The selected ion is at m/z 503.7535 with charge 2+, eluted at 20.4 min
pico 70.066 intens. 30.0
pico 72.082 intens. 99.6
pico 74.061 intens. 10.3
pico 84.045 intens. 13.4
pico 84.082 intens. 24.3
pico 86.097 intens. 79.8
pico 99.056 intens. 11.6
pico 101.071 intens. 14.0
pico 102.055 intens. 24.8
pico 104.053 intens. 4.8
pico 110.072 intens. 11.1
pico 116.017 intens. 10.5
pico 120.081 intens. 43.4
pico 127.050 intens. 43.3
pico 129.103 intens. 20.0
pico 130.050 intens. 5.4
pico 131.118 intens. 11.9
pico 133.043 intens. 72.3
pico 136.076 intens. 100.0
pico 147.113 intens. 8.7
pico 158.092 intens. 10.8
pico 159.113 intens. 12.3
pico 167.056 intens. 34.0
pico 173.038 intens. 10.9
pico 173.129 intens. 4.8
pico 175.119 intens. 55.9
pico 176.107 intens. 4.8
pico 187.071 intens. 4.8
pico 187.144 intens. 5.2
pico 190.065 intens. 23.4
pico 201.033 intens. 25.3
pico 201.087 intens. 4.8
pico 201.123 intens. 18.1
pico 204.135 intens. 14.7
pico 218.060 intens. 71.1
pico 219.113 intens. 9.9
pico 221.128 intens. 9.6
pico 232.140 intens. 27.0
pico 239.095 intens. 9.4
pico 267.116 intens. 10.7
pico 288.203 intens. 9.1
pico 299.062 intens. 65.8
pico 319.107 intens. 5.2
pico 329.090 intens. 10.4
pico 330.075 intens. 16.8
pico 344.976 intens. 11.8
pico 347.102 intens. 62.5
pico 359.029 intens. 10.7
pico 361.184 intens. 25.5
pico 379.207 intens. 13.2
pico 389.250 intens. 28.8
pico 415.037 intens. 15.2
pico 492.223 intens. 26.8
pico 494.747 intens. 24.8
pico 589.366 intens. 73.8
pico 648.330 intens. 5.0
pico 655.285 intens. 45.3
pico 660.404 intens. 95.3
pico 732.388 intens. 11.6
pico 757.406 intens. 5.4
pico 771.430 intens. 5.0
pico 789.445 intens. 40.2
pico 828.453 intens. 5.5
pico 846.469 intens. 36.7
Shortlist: {"C(+57.02)GEASITLR": "99%"}
Chemical formula: C40H71N13O15S
Precursor mass error: +1.1 ppm
Bonds covered: 7 of 8
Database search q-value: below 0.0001
Protein match: DUF6484 domain-containing protein (MXAN_0284, Q1DFK9)
Location: 136-144
Residues the ladder does not order: S5-I6
Peak labels: 74.06 = imm T, 84.05 = imm E-H2O, 86.10 = imm L/I, 102.06 = imm E, 133.04 = a1, 158.09 = y1-NH3, 173.13 = internal-SI-CO, 175.12 = y1, 187.07 = internal-GE, 190.07 = a2, 201.09 = internal-EA, 201.12 = internal-SI, 218.06 = b2, 288.20 = y2, 319.11 = a3, 329.09 = b3-H2O, 347.10 = b3, 389.25 = y3, 494.75 = p-H2O++, 589.37 = y5, 660.40 = y6, 771.43 = y7-H2O, 789.45 = y7, 828.45 = y8-H2O, 846.47 = y8

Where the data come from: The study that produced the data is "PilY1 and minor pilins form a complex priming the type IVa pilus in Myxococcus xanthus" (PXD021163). Taxon: Myxococcus xanthus DK 1622. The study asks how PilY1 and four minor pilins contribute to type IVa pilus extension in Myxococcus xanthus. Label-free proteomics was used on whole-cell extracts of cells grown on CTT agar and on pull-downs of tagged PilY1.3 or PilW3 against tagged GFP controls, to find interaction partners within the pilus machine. Recorded for this sample: strain: DK1622 derivative. The sample was digested using trypsin. Recorded on Q Exactive.